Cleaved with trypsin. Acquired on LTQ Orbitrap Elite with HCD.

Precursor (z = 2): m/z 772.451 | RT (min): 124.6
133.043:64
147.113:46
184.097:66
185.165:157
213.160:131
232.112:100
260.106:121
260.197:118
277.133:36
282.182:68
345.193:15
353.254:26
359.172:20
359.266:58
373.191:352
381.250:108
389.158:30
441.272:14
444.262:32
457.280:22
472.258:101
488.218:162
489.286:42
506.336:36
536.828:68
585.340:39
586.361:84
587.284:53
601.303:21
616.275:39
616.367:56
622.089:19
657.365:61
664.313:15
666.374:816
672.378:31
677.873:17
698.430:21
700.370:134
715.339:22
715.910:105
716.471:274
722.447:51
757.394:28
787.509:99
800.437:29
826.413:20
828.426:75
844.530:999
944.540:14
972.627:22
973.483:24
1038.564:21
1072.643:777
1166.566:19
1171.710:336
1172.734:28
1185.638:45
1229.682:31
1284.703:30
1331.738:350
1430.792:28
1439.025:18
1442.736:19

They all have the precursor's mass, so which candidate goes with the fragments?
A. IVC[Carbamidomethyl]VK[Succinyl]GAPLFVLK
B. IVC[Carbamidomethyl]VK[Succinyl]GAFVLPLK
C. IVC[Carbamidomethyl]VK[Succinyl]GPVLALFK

A, peptide IVC[Carbamidomethyl]VK[Succinyl]GAPLFVLK.

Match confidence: confident, 99%
Peaks accounted for:
844.530: y8
666.374: y11++
1072.643: y9
373.191: b3
1331.738: y11
1171.710: y10
716.471: y6
488.218: int(C[Carbamidomethyl]VK[Succinyl])
185.165: a2
700.370: b5
213.160: b2
260.106: int(VC[Carbamidomethyl])
260.197: y2
715.910: y12++
472.258: b4
232.112: int(VC[Carbamidomethyl]-CO)
787.509: y7
586.361: y10++
828.426: b7
536.828: y9++
282.182: int(APL)
133.043: immonium C(cam)
359.266: y3
587.284: int(VC[Carbamidomethyl]VK[Succinyl])
147.113: y1
1185.638: b10
506.336: y4
444.262: a4
672.378: a5
1284.703: b11
800.437: a7
757.394: b6
457.280: int(PLFV)
1038.564: b9
359.172: int(VC[Carbamidomethyl]V)
345.193: a3